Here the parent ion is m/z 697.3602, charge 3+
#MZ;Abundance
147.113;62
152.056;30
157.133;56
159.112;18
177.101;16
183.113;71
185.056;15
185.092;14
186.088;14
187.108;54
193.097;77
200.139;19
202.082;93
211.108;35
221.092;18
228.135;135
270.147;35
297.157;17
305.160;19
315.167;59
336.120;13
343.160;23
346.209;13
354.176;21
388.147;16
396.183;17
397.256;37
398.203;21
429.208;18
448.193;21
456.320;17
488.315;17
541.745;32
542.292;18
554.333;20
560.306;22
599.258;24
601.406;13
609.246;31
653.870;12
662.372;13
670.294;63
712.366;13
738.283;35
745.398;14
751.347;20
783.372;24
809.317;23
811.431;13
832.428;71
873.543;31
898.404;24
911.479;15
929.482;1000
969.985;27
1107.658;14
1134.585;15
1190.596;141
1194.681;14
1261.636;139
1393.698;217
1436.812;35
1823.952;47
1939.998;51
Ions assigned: 147.113 y_1, 159.112 int. SV-CO, 185.092 int. PS, 186.088 int. GQ, 187.108 int. SV, 200.139 a_2, 202.082 int. NS, 211.108 b_2-NH3, 228.135 b_2, 297.157 b_3-H2O, 315.167 b_3, 397.256 y_3, 429.208 b_4, 542.292 b_5, 670.294 int. PSGQYH, 712.366 b_7-H2O, 745.398 y_6, 811.431 b_8-H2O, 832.428 y_7, 911.479 y_8-H2O, 929.482 y_8, 1190.596 y_11, 1261.636 y_12
First choice: LNSNITSVAGGFPSGQYHLK 99%
Mods: none; Monoisotopic mass: 2089.0593 Da; Organism: Caenorhabditis elegans

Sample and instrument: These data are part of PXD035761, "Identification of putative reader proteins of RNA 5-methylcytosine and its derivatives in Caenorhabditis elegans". Taxonomy: Caenorhabditis elegans. Recorded for this sample: material: whole worm lysate, RNA bait pulldown; time: gravid adult; medium: NGM plates with E. coli HB101. The proteins underwent trypsin digestion. Source instrument: Q Exactive. Peaks come from MaxQuant's processed lists, in which most multiply charged fragments are given as 1+.